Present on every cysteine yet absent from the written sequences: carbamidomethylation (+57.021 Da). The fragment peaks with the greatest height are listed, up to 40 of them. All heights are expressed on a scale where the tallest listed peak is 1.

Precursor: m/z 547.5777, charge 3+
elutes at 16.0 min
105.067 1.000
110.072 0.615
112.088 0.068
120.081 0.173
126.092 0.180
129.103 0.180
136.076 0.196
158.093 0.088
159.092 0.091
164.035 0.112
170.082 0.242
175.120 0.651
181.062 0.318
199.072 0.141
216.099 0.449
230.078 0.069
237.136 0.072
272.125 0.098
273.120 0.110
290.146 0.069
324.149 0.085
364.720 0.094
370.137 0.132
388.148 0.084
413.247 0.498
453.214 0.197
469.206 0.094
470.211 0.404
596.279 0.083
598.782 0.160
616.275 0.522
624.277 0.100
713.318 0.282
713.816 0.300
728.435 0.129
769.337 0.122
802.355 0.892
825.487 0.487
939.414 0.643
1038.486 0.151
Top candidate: SQGGDGTVHWYYDR (0.99)
Mods: none
Chemical formula: C72H97N21O24
Error: +5.9 ppm
Matched intensity: 60%
Bonds covered: 10 of 13
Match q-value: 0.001
Measured neutral mass: 1639.711 Da
Order not shown by the fragments: S1-Q2, G4-D5, G6-T7
Interpreted peaks: 110.072 imm H, 112.088 imm R-NH3, 136.076 imm Y, 158.093 y1-NH3, 159.092 imm W, 175.120 y1, 199.072 b2-NH3, 216.099 b2, 230.078 internal-GGD, 237.136 internal-VH, 273.120 b3, 290.146 y2, 324.149 internal-HW, 453.214 y3, 470.211 y6²⁺, 598.782 y9²⁺, 616.275 y4, 713.318 y12²⁺, 713.816 y12²⁺ 13C, 802.355 y5, 939.414 y6, 1038.486 y7

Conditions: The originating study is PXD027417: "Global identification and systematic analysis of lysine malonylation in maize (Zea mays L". Species of origin: Zea mays. Recorded for this sample: strain: Qingnong-11; material: young leaves; time: four-leaf stage; setting: greenhouse, 25 °C; extract: anti-malonyllysine antibody enrichment of tryptic peptides. The sample was digested using trypsin. Run on Q Exactive Plus, fragmented with HCD.